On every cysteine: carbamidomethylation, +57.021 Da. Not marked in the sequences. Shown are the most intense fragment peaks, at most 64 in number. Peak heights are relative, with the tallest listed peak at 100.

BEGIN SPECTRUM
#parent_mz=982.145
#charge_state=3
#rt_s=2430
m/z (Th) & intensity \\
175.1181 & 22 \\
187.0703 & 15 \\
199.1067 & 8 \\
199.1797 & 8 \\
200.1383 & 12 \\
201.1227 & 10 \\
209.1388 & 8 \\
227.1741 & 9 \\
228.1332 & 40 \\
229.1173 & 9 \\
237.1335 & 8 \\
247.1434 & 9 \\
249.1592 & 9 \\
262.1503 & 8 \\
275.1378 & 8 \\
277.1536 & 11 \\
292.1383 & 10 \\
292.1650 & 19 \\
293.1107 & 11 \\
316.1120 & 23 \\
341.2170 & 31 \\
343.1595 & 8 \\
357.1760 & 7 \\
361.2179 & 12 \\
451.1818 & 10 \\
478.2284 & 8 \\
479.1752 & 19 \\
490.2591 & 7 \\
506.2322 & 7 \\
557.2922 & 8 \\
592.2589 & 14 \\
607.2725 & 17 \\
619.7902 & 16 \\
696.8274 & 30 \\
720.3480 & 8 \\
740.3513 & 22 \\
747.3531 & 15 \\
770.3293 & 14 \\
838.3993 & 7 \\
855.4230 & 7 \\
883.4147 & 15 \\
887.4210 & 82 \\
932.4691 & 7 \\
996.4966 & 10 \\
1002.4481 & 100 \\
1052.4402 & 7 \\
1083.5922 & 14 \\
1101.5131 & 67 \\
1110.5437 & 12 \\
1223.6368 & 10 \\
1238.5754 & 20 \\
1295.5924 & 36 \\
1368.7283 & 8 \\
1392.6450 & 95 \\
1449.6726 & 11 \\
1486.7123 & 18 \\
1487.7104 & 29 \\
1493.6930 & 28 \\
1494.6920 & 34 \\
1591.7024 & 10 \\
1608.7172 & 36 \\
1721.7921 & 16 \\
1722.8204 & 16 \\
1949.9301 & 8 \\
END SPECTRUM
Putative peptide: YKGEEYILNLIDTPGHVDFSYEVSR, 99%
Modified residues: none
Molecular formula: C134H198N32O43
Calculated monoisotopic mass: 2943.4291 Da
Explained intensity: 84%
From protein: Elongation factor 4 (lepA, A5FLU8)
Position in protein: 65-89
Protein's organism: Flavobacterium johnsoniae
Fragment ions: y1 = 175.1181; GE internal = 187.0703; TP internal = 199.1067; IL-CO internal = 199.1797; LN-CO internal = 200.1383; ID-CO internal = 201.1227; HV-CO internal = 209.1388; IL internal = 227.1741; LN internal = 228.1332; ID internal = 229.1173; HV internal = 237.1335; YI-CO internal = 249.1592; y2 = 262.1503; b2-NH3 = 275.1378; YI internal = 277.1536; PGH internal = 292.1383; b2 = 292.1650; EY internal = 293.1107; GEE internal = 316.1120; ILN internal = 341.2170; y3 = 361.2179; b4 = 478.2284; GEEY internal = 479.1752; y4 = 490.2591; PGHVD internal = 506.2322; b5 = 607.2725; y10^2+ = 619.7902; y12^2+ = 696.8274; y6 = 740.3513; y13^2+ = 747.3531; b6 = 770.3293; a7 = 855.4230; b7 = 883.4147; y7 = 887.4210; b8 = 996.4966; y8 = 1002.4481; y9 = 1101.5131; b9 = 1110.5437; b10 = 1223.6368; y10 = 1238.5754; y11 = 1295.5924; y12 = 1392.6450; y13 = 1493.6930; y13 iso1 = 1494.6920; y14-NH3 = 1591.7024; y14 = 1608.7172; y15 = 1721.7921

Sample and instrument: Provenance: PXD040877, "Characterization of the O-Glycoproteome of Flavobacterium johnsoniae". The sample is from Flavobacterium johnsoniae UW101. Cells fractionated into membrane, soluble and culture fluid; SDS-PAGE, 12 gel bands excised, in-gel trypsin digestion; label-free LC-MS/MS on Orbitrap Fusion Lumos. The sample: strain: UW101; material: soluble fraction; extract: SDS-PAGE gel bands, trypsin digest. Peptides were generated by digestion with trypsin. MS/MS acquired on Orbitrap Fusion Lumos.